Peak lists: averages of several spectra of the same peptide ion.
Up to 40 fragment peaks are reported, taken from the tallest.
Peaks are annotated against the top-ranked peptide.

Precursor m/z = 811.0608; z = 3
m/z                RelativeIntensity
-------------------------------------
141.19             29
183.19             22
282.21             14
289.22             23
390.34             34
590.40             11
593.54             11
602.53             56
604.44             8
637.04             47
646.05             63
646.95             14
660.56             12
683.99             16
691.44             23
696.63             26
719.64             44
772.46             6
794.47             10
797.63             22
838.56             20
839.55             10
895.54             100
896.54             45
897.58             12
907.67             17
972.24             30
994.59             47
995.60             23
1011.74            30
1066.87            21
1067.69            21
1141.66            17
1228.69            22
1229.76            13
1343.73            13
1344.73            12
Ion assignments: 141.19 a2, 282.21 b3, 289.22 y3, 390.34 y4, 590.40 a6, 593.54 b11-H2O++, 602.53 b11++, 604.44 y6, 637.04 b12-H2O++, 646.05 b12++, 691.44 y7, 719.64 b13++, 794.47 a8, 797.63 b15++, 838.56 y8, 839.55 y8 M+1, 895.54 y9, 896.54 y9 M+1, 907.67 y17++, 972.24 b18++, 994.59 y10, 995.60 y10 M+1, 1011.74 y19++, 1141.66 y11, 1228.69 y12, 1229.76 y12 M+1, 1343.73 y13, 1344.73 y13 M+1
Best match: APIQAHFGEHDSFVGFSDVTAAK
Est. probability: 99%
PTMs: none | Formula: C110H159N29O34 | Calculated monoisotopic mass: 2430.1604 Da | Order taken from the database: A1-I3, A5-H6, F7-H10, A21-K23

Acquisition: The sample derives from Zea mays. These are HCD spectra. Low-resolution MS/MS; allow 0.5 m/z on fragment masses.